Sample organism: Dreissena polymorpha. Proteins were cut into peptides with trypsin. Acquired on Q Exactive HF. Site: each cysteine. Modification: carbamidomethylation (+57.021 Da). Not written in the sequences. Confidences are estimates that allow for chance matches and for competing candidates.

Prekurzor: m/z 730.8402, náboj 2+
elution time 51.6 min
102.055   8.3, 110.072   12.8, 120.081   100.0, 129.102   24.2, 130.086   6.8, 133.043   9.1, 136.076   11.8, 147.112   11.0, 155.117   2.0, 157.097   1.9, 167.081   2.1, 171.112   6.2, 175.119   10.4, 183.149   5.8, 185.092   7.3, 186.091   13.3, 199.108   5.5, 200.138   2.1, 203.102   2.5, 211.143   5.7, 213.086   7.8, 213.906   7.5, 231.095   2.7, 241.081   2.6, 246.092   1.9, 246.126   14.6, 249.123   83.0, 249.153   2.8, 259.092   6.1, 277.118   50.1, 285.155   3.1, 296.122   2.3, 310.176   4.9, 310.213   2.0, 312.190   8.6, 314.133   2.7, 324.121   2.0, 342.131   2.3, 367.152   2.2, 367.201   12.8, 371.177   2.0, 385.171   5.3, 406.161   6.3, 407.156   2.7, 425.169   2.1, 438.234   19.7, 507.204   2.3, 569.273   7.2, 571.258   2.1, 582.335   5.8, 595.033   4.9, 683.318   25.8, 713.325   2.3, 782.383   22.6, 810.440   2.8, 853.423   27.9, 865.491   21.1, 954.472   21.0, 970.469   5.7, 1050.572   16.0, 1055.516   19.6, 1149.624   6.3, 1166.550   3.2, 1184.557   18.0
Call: FEETTAVNMAGYK - confident, 99%
Modified residues: none
Molecular formula: C64H97N15O22S
Theoretical neutral mass: 1459.6653 Da
Precursor error: +0.4 ppm
Cleavages seen: 11 of 12
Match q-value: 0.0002
Precursor neutral mass: 1459.666 Da
Order not fixed by the main ion series: F1-E2
Peak assignments: immonium E at 102.06, immonium F at 120.08, y1-H2O at 129.10, y1-NH3 at 130.09, immonium Y at 136.08, y1 at 147.11, internal-AV at 171.11, internal-TT-H2O at 185.09, internal-TT at 203.10, internal-ET-H2O at 213.09, internal-ET at 231.10, internal-EE-H2O at 241.08, internal-NM at 246.09, a2 at 249.12, internal-EE at 259.09, b2 at 277.12, internal-AVN at 285.16, y2 at 310.18, y3 at 367.20, b3 at 406.16, y4 at 438.23, b4 at 507.20, y5 at 569.27, y6 at 683.32, y7 at 782.38, y8 at 853.42, y9 at 954.47, y10 at 1055.52, y11-H2O at 1166.55, y11 at 1184.56